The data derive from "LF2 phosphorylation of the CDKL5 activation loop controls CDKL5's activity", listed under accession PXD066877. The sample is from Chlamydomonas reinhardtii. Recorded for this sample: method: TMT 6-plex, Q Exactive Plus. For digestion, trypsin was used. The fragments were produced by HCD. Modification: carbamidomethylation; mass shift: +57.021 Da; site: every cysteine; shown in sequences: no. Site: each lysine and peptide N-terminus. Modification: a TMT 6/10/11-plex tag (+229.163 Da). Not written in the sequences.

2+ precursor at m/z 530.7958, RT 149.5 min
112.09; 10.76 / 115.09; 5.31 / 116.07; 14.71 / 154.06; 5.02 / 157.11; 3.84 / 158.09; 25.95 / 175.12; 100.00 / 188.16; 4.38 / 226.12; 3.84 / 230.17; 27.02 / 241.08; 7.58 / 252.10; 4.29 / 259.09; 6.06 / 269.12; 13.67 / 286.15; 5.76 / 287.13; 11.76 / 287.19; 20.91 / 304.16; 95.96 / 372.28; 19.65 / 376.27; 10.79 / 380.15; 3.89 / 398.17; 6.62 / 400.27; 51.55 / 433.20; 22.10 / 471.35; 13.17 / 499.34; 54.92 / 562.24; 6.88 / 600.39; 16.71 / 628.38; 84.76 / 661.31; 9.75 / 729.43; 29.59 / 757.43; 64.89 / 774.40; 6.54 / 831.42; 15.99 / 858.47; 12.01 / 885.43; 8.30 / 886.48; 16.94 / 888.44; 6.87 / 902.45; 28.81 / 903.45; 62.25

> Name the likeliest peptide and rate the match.
GLVEEER - 99%

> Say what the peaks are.
112.09 is immonium R-NH3 | 157.11 is y1-H2O | 158.09 is y1-NH3 | 175.12 is y1 | 230.17 is tag ion | 241.08 is internal-EE-H2O | 259.09 is internal-EE | 286.15 is y2-H2O | 287.13 is y2-NH3 | 287.19 is b1 | 304.16 is y2 | 372.28 is a2 | 400.27 is b2 | 433.20 is y3 | 471.35 is a3 | 499.34 is b3 | 562.24 is y4 | 600.39 is a4 | 628.38 is b4 | 661.31 is y5 | 729.43 is a5 | 757.43 is b5 | 774.40 is y6 | 858.47 is a6 | 886.48 is b6

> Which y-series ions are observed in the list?
y1, y2, y3, y4, y5 and y6.